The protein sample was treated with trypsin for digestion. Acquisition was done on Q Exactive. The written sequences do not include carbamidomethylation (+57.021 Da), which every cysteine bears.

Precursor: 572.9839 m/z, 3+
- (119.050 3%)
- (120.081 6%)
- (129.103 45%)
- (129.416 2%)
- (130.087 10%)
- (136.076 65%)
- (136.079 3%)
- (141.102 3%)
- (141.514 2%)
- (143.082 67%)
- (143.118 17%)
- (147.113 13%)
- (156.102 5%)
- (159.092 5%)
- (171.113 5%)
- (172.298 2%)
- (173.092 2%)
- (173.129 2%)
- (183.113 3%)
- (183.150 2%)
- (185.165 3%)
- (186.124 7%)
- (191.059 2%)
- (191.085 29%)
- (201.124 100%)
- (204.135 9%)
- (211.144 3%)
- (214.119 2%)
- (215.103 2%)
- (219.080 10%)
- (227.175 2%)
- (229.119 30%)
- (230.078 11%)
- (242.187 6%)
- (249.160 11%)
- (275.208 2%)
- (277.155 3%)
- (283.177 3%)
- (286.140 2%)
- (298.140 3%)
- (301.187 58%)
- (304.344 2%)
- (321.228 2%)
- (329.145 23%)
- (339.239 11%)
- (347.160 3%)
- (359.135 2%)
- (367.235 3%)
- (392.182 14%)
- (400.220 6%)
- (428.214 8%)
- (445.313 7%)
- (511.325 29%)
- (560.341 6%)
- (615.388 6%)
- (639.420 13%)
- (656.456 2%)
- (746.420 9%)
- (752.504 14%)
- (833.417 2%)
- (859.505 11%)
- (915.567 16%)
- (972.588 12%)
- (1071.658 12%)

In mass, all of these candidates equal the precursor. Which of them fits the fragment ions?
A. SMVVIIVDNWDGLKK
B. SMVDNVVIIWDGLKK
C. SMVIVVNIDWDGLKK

(B)

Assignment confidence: confident
Assignments:
m/z 129.103: y1-H2O
m/z 130.087: y1-NH3
m/z 147.113: y1
m/z 159.092: Imm-W
m/z 191.085: a2
m/z 219.080: b2
m/z 275.208: y2
m/z 445.313: y4
m/z 560.341: y5
m/z 746.420: y6
m/z 859.505: y7
m/z 972.588: y8
m/z 1071.658: y9